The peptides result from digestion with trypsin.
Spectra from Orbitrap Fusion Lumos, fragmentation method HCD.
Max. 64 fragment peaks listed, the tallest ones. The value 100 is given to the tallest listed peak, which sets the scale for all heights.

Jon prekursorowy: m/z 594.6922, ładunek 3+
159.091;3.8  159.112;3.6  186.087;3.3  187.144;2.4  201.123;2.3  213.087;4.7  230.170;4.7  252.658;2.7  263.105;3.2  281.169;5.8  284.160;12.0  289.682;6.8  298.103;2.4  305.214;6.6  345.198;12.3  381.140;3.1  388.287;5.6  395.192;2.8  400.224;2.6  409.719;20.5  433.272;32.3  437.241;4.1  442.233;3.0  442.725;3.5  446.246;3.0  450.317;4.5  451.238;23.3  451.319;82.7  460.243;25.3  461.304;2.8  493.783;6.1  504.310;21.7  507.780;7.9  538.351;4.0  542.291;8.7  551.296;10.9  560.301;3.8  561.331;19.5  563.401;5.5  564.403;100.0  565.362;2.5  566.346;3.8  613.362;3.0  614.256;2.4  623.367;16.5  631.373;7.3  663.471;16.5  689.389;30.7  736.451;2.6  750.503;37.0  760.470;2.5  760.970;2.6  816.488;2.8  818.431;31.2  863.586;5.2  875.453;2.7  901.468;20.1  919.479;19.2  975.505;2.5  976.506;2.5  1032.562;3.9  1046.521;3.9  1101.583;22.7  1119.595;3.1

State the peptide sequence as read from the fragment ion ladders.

The precursor at m/z 594.6922, charge 3+, has a neutral mass of 1781.055 Da.

Series: y; read from: C-terminus; start: water plus a proton (19.018):
y1 451.319: +432.301 = K(+304.21)
y2 564.403: +113.084 = L/I
y3 663.471: +99.068 = V
y4 750.503: +87.032 = S
y5 863.586: +113.083 = L/I
Step from the final y ion to the whole peptide (MH+): 918.48 = a stretch of undetermined residues

b series, reading in from the N-terminus, initial value a proton (1.007):
b1 433.272: +432.265 = Q with the terminal +304.21
b2 504.310: +71.038 = A
b3 561.331: +57.021 = G
b4 689.389: +128.058 = Q
b5 818.431: +129.042 = E
b6 919.479: +101.048 = T
b7 1032.562: +113.083 = L/I
b8 1119.595: +87.033 = S
MH+ - H2O - last b ion: 644.46 = a stretch of undetermined residues

Matched peptide: (tmtpro)-QAGQETLSVLK(tmtpro). Calculated mass: 1781.054 Da. Caveat: nothing in these steps tells L from I.

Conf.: confident, 99%
Labelled peaks: 186.087 (GQ internal); 201.123 (LS internal); 305.214 (cleaved tag); 433.272 (b1); 451.319 (y1); 504.310 (b2); 561.331 (b3); 564.403 (y2); 631.373 (y9-NH3++); 663.471 (y3); 689.389 (b4); 750.503 (y4); 818.431 (b5); 863.586 (y5); 901.468 (b6-H2O); 919.479 (b6); 1032.562 (b7); 1101.583 (b8-H2O); 1119.595 (b8)